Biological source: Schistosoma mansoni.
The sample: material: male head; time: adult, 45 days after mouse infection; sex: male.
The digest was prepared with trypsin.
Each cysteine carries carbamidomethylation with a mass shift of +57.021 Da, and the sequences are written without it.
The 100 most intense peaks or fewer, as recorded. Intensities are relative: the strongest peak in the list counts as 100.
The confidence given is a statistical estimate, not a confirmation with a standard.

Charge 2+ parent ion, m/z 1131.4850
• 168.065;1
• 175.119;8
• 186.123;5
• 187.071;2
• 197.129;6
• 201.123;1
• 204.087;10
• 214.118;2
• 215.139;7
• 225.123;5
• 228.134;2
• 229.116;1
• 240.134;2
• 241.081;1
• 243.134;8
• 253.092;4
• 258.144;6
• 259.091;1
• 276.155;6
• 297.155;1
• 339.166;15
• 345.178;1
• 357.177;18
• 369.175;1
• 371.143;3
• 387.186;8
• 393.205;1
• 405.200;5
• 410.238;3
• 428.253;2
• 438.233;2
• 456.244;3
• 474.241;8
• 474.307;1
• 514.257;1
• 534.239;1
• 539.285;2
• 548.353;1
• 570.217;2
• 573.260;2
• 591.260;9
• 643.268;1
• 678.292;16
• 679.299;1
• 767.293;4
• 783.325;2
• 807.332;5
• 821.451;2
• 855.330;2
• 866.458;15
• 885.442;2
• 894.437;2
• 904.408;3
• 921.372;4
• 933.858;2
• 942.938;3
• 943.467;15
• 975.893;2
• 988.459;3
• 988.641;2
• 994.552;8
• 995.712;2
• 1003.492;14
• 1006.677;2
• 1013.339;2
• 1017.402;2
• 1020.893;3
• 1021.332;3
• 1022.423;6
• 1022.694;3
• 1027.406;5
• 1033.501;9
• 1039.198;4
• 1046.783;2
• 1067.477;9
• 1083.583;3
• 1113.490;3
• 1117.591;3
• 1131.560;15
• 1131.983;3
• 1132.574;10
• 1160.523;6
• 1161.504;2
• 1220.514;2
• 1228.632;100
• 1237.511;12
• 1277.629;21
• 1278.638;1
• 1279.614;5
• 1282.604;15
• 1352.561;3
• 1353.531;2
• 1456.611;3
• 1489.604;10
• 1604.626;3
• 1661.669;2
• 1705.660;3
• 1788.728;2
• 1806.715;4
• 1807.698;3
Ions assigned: [(215.139, "a2"), (225.123, "b2-H2O"), (243.134, "b2"), (258.144, "y2-H2O"), (276.155, "y2"), (339.166, "b3-H2O"), (357.177, "b3"), (387.186, "y3-H2O"), (405.200, "y3"), (438.233, "b4-H2O"), (456.244, "b4"), (534.239, "y4"), (539.285, "b5-H2O"), (591.260, "y5"), (678.292, "y6"), (679.299, "y6 13C"), (807.332, "y7"), (921.372, "y8"), (1022.423, "y9"), (1237.511, "y11"), (1489.604, "y13"), (1604.626, "y14"), (1705.660, "y15"), (1788.728, "y16-H2O"), (1806.715, "y16")]
Top candidate: ELNVTTN(+0.98)HDSQTNESGEEEK
Match probability: 95%
Modified residues: deamidation on N7
Chemical formula: C89H140N26O43
Precursor mass error: -0.6 ppm
Intensity explained: 28%
Backbone bonds with an ion: 15 of 19
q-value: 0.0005
From protein: serine--tRNA ligase (G4VIZ9)
Position in protein: 256-275
Protein's organism: Schistosoma mansoni
Observed mass: 2260.955 Da
Residues the ladder does not order: E1-L2, H8-D9, S10-Q11, E19-K20